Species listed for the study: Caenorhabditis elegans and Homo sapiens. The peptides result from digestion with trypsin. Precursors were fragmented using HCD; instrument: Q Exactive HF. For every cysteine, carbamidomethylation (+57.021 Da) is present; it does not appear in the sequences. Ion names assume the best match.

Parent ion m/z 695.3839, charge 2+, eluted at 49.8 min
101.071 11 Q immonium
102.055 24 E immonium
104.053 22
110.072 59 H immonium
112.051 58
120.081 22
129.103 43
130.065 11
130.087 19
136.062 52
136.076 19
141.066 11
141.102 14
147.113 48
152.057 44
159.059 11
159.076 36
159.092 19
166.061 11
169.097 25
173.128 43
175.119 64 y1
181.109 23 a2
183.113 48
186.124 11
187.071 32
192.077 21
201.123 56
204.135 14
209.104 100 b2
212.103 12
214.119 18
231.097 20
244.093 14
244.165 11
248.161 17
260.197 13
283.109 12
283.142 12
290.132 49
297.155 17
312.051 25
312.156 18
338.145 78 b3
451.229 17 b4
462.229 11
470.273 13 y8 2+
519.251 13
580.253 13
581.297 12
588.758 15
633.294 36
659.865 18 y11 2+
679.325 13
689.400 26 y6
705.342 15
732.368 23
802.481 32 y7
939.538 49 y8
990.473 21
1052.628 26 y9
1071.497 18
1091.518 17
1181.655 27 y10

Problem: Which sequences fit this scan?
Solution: AHELHLQATTLR
Conf.: 0.99
Close rivals: none in contention

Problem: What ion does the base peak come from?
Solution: m/z: 209.104 | Ion: b2 | Description: the first 2 residues (AH), charge 1+

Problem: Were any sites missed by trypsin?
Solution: None present.

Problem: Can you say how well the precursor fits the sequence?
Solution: Calc. m/z 695.3835, error +0.6 ppm.